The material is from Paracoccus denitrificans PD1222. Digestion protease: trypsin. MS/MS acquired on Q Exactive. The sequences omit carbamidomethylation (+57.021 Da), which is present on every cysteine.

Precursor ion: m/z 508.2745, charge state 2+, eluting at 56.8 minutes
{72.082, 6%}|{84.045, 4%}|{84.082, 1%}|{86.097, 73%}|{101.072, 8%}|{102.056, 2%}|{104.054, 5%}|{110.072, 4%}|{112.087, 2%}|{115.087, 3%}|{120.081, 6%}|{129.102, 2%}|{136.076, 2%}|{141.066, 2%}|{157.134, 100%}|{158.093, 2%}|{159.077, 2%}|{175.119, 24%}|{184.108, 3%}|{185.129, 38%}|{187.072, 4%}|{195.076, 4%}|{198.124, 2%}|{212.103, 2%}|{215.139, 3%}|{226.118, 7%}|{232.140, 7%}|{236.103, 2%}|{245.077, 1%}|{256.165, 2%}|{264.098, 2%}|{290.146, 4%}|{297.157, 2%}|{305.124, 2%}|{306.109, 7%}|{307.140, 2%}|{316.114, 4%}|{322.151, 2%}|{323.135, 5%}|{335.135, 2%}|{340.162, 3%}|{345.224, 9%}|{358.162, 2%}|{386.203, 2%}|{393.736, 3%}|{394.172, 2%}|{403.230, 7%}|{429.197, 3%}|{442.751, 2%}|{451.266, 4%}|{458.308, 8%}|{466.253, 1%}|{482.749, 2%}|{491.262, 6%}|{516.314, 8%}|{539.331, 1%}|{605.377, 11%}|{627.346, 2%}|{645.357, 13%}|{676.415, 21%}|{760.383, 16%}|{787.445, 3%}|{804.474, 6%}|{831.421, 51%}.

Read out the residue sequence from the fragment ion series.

Charge 2+ and m/z 508.2745 put the neutral mass of the precursor at 1014.534 Da.

In the y series, reading runs from the C-terminus and begins at water plus a proton (19.018):
y1 175.119: +156.101 = R
y2 290.146: +115.027 = D
y3 403.230: +113.084 = L/I
y4 516.314: +113.084 = L/I
y5 645.357: +129.043 = E
y6 760.383: +115.026 = D
y7 831.421: +71.038 = A
Remaining mass between the last y ion and MH+: 184.12 = a gap, perhaps A + L/I

Beginning at a proton (1.007), read the b ions from the N-terminus:
b2 185.129: +184.122 = a gap, perhaps A + L/I
b3 256.165: +71.036 = A

These singly charged ions give only part of the sequence: [gap 184.122]ADELLDR. L = Leu or Ile.

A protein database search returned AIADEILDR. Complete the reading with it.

184.122 = AI (calculated 184.121)
Calculated mass 1014.535 Da; observed 1014.534 Da.

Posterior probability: 99%
Explained peaks:
- 84.05: imm. E-18
- 86.10: imm. L/I
- 102.06: imm. E
- 112.09: imm. R-17
- 157.13: a2
- 158.09: y1-17
- 159.08: internal-AD-28
- 175.12: y1
- 185.13: b2
- 187.07: internal-AD
- 245.08: internal-DE
- 256.17: b3
- 290.15: y2
- 316.11: internal-ADE
- 358.16: internal-DEI
- 386.20: y3-17
- 403.23: y3
- 429.20: internal-IADE
- 516.31: y4
- 627.35: y5-18
- 645.36: y5
- 760.38: y6
- 831.42: y7